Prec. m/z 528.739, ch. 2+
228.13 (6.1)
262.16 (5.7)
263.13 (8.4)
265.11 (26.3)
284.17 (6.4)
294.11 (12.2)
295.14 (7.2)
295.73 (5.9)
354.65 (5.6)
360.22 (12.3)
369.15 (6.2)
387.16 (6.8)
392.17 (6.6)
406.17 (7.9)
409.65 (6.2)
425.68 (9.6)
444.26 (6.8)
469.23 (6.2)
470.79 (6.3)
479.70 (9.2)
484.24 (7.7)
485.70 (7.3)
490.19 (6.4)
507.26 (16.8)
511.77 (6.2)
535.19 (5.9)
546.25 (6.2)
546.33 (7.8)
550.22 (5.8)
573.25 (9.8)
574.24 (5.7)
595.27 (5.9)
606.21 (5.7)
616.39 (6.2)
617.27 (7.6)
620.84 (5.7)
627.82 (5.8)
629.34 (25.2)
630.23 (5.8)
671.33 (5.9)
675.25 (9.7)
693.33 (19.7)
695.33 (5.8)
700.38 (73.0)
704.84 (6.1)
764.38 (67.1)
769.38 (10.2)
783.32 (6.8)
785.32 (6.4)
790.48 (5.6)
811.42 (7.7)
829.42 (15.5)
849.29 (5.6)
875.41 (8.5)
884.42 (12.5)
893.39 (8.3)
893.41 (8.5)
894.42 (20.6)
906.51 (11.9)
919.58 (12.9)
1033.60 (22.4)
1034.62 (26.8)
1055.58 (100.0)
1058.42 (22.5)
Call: YEAWM[Oxidation]VNK - firm, 99%
Molecular formula: C48H69N11O14S
Calculated mass: 1055.4746 Da
Share of listed intensity explained: 26%
Bond coverage: 4 of 7
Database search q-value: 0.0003
Protein match: Diazepam-binding inhibitor-like 5 (Dbil5, O09035)
Position in protein: 56-63
Peak annotations:
265.11 → a2
507.26 → y4
550.22 → b4
693.33 → y5
700.38 → y6-CH4SO
764.38 → y6
893.41 → y7

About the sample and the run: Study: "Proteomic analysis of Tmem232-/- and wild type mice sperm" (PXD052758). Source organism: Mus musculus. The sample: material: sperm from caudal epididymis; time: 8 weeks old; multiplexed genotypes: Tmem232 knockout and wild type. The digest was prepared with trypsin. Tandem mass spectra were obtained on timsTOF Pro. Where isotope peaks gave a fragment's charge, it was converted to its singly charged m/z.